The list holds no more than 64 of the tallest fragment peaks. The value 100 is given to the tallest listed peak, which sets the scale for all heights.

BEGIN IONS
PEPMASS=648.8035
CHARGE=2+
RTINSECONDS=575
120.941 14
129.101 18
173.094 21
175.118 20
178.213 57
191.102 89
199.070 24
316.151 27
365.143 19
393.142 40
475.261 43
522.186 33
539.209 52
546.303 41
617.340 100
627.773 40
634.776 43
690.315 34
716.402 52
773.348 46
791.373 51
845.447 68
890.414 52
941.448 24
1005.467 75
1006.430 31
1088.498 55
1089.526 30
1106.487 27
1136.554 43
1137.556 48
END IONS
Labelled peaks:
  191.102 y2
  690.315 b6
  791.373 b7
  890.414 b8
  1005.467 b9
  1106.487 b10
  173.094 y2-H2O
  773.348 b7-H2O
  1088.498 b10-H2O
  316.151 int TVD
Potential peptides:
#1 KVEM[Oxidation]N[Deamidated]ATVDTTA (0.80)

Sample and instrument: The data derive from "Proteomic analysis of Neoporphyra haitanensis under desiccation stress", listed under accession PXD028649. The material is from Pyropia haitanensis. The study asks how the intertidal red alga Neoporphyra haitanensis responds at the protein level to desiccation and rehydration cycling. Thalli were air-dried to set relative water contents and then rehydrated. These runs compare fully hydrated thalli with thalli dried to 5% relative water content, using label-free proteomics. Proteins were cut into peptides with trypsin. Setup: Orbitrap Fusion Lumos, HCD.